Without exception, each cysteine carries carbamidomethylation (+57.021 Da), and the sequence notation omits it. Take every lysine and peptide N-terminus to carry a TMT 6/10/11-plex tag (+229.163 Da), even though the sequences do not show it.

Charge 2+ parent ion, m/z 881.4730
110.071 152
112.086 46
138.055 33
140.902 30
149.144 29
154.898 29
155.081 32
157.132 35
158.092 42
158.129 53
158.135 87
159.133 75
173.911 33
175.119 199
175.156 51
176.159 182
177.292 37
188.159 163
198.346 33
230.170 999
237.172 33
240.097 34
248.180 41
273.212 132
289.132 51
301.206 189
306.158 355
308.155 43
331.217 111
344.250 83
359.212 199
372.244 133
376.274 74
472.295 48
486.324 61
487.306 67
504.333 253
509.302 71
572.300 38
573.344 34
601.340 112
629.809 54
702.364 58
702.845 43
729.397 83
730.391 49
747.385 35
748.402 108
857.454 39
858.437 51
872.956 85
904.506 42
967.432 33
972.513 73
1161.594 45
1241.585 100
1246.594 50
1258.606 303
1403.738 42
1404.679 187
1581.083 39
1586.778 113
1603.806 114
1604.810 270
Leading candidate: ELEQEREDQK - 0.99
Formula: C68[13C]8H126N18[15N]2O27; Protein match: Survival of motor neuron-related-splicing factor 30 (SMNDC1, O75940); Protein positions: 166-175; Neutral mass: 1760.931 Da; Order taken from the database: none
Ions assigned:
| m/z | ion |
|---|---|
| 112.086 | imm(R-NH3) |
| 230.170 | tag ion |
| 331.217 | a1 |
| 359.212 | b1 |
| 376.274 | y1 |
| 472.295 | b2 |
| 486.324 | y2-H2O |
| 487.306 | y2-NH3 |
| 504.333 | y2 |
| 572.300 | b7 2+ |
| 573.344 | a3 |
| 601.340 | b3 |
| 629.809 | b8 2+ |
| 702.364 | y9 2+ |
| 729.397 | b4 |
| 730.391 | y4-H2O |
| 748.402 | y4 |
| 858.437 | b5 |
| 872.956 | precursor-NH3 2+ |
| 904.506 | y5 |
| 1161.594 | y7 |
| 1241.585 | b8-NH3 |
| 1258.606 | b8 |
| 1403.738 | y9 |

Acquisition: Taxon: Homo sapiens. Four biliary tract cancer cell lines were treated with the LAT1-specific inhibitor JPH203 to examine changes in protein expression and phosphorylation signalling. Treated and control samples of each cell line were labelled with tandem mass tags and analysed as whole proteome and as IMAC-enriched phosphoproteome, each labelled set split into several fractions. Enzymatic digestion was performed using trypsin. The peptides were measured on Q Exactive.